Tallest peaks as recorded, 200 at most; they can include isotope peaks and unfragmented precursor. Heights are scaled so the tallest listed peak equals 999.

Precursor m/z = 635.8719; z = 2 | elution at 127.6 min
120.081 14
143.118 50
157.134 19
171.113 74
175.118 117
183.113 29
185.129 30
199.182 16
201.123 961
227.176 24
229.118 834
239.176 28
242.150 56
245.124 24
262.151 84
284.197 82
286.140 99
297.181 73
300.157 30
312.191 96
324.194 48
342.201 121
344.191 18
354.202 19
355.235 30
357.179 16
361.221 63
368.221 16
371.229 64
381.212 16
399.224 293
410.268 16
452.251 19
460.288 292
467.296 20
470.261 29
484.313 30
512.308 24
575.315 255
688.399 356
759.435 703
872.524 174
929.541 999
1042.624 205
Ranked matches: {"DLLGLALDVVSR": "confident, 99%"}
Monoisotopic mass: 1269.7293 Da; Precursor error: -0.0 ppm; Share of listed intensity explained: 93%; Backbone bonds with an ion: 10 of 11
Assigned peaks: 175.118 y1 +R; 262.151 y2 +S; 361.221 y3 +V; 460.288 y4 +V; 575.315 y5 +D; 688.399 y6 +L; 759.435 y7 +A; 872.524 y8 +L; 929.541 y9 +G; 1042.624 y10 +L; 229.118 b2 +DL; 342.201 b3 +L; 399.224 b4 +G; 512.308 b5 +L; 245.124 y2-NH3; 344.191 y3-NH3; 324.194 b3-H2O; 381.212 b4-H2O; 201.123 a2; 371.229 a4; 484.313 a5; 143.118 int. LG-CO; 157.134 int. LA-CO; 171.113 int. LG; 185.129 int. LA; 199.182 int. LL-CO; 227.176 int. LL; 242.150 int. GLA; 284.197 int. LLG; 300.157 int. ALD; 355.235 int. LGLA

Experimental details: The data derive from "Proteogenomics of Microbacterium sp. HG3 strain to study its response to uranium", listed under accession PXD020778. Sample source (organism): Microbacterium sp. Experimental condition: strain: HG3. Peptides were generated by digestion with trypsin. Mass spectrometer: Q Exactive HF.